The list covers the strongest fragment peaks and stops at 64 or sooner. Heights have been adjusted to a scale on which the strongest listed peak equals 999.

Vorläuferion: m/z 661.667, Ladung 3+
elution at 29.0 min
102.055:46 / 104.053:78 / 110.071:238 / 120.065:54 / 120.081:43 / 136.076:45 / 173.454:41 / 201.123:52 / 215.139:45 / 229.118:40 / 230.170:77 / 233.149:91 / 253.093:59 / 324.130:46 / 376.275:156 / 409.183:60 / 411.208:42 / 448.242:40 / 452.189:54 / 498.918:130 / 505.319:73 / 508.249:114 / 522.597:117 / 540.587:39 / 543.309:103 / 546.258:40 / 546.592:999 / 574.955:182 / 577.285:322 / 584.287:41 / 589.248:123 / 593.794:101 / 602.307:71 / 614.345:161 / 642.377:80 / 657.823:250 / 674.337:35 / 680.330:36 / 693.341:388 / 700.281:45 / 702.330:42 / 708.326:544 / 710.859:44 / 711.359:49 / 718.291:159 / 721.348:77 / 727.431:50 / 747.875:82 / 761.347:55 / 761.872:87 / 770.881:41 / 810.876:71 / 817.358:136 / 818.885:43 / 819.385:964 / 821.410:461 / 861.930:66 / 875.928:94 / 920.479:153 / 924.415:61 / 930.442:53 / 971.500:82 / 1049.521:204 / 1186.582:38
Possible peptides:
1. [TMT6plex]-SMEMLVEHQAHDILT - almost certain
Modifications: a TMT 6/10/11-plex tag on the N-terminus
Calculated monoisotopic mass: 1981.9804 Da
Matched intensity: 55%
From protein: 26S proteasome non-ATPase regulatory subunit 13 (PSMD13, Q9UNM6)
Position in protein: 362-376
Matched peaks: 120.07 is y1; 233.15 is y2; 448.24 is b2; 577.29 is b3; 708.33 is b4; 821.41 is b5; 920.48 is b6; 1049.52 is b7; 1186.58 is b8; 593.79 is b8++; 657.82 is b9++; 693.34 is b10++; 761.87 is b11++; 819.39 is b12++; 875.93 is b13++; 102.06 is y1-H2O; 215.14 is y2-H2O; 810.88 is b12-NH3++; 680.33 is a4; 201.12 is int. VE-CO; 229.12 is int. VE; 253.09 is int. HD; 324.13 is int. AHD; 452.19 is int. QAHD; 104.05 is immonium M; 110.07 is immonium H; 230.17 is whole tag

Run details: The sample analysed here came from Homo sapiens. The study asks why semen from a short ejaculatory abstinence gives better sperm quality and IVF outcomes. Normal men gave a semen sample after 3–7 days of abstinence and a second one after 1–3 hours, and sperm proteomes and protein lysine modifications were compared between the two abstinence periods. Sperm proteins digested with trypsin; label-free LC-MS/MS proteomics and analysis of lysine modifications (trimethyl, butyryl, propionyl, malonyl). The sample: material: sperm from semen; clinical group: normal. The protein sample was treated with trypsin for digestion. Note that the data were acquired on Orbitrap Fusion with HCD fragmentation.